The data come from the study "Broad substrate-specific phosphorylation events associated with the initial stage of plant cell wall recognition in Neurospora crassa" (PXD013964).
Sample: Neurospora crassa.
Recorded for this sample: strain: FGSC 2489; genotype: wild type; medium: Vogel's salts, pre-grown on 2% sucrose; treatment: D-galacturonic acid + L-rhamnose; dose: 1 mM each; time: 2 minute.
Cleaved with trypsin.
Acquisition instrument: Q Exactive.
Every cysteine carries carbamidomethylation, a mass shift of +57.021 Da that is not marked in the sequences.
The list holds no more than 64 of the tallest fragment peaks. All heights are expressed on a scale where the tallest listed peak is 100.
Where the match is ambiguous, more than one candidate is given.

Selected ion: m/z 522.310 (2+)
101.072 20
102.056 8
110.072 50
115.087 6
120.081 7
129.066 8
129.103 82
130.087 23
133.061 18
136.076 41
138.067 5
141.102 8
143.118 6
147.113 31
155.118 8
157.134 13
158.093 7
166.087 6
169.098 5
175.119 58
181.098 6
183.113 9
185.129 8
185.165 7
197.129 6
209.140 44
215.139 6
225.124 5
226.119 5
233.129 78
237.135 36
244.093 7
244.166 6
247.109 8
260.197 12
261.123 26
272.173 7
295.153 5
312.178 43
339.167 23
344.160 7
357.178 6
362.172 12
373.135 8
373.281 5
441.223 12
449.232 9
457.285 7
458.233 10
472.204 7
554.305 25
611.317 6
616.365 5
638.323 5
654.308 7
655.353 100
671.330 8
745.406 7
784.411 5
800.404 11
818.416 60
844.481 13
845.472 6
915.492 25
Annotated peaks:
- 147.11: y(1)
- 260.20: y(2)
- 373.28: y(3)
- 616.37: y(5)
- 745.41: y(6)
- 844.48: y(7)
- 671.33: b(6)
- 784.41: b(7)
- 129.10: y(1)-H2O
- 130.09: y(1)-NH3
- 183.11: b(2)-NH3
- 654.31: b(6)-NH3
- 102.06: imm(E)
Possible identities:
1. KAVENELLK: 0.90
Calculated mass: 1042.6023 Da
Explained intensity: 19%
From protein: AMP-activated protein kinase glycogen-binding domain-containing protein (NCU03870, V5IM39)
Location: 651-659
Species: Neurospora crassa
Residues the ladder does not order: K1-A2, N5-E6